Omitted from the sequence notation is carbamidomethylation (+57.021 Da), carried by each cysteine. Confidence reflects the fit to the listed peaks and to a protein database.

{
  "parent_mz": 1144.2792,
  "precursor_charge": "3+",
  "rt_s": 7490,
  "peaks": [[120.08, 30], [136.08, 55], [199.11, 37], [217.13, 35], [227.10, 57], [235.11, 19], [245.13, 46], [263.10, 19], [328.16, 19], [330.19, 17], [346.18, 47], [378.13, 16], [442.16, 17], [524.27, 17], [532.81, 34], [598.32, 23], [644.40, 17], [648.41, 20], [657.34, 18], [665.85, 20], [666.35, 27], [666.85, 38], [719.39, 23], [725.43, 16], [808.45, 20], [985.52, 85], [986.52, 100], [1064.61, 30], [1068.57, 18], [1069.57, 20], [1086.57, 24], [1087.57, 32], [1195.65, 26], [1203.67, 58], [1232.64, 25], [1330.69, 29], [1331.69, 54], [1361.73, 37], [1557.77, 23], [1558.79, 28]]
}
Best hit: RPALTVSPIEMLEADGYLLGTPANLGYISGALK
Confidence: weak, 60%
Competing matches: other (weak, 40%)
Precursor neutral mass: 3429.816 Da
Peak labels: 136.08 imm Y, 532.81 b10²⁺, 598.32 b11²⁺, 719.39 b13²⁺, 725.43 b7, 808.45 y8, 1064.61 b10, 1195.65 b11, 1203.67 y12, 1331.69 b26-H2O²⁺, 1361.73 y14
Probable second peptide in the scan: LGIGPPITDGFYYDFDVPEPFTPEDLAALEK, charge 3, m/z 1142.89; its peaks: 644.40 y6, 648.41 b7, 985.52 y9, 1068.57 b11, 1086.57 y10, 1330.69 y12

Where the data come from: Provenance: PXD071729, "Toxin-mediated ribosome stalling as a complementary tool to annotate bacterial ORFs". The biological material was derived from Mycobacterium tuberculosis H37Rv. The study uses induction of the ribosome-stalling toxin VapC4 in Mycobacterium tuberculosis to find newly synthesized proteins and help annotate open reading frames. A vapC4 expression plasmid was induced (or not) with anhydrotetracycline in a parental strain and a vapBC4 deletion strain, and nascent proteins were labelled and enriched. Digest: trypsin. Data were collected on Orbitrap Eclipse.